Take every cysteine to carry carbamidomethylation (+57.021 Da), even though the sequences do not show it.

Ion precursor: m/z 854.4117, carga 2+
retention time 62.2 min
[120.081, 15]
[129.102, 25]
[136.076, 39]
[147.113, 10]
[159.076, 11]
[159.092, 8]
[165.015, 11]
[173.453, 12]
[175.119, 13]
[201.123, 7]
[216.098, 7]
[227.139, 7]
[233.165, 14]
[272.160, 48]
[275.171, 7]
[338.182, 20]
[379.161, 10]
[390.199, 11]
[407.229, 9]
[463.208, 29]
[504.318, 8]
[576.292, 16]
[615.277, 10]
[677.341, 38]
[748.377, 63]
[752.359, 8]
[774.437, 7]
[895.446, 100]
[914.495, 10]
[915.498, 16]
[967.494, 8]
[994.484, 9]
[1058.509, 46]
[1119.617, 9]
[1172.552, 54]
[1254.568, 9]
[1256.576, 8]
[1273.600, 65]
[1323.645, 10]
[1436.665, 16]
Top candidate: TGLYTNYFATICQR - 99%
Chemical formula: C76H114N20O23S
Calculated mass: 1706.8086 Da
Error: +0.1 ppm
Matched intensity: 70%
Backbone bonds with an ion: 11 of 13
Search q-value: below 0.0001
Protein: Transcriptional regulator, TetR family (SMUL_1709, A0AA86AMG7)
Location: 120-133
Taxon: Sulfurospirillum multivorans
Fragment matches: imm(F) 120.081, imm(Y) 136.076, b2 159.076, y1 175.119, internal TN 216.098, b3 272.160, internal YTN 379.161, y3 463.208, y4 576.292, y5 677.341, y6 748.377, y7 895.446, y8 1058.509, y9 1172.552, y10-NH3 1256.576, y10 1273.600, y11 1436.665

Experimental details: Species in the dataset: Sulfurospirillum multivorans and Sulfurospirillum cavolei NBRC 109482. Sample conditions: material: cells; extract: crude extract, short SDS gel cleanup. Proteins were digested with trypsin. Acquired on Orbitrap Fusion with HCD.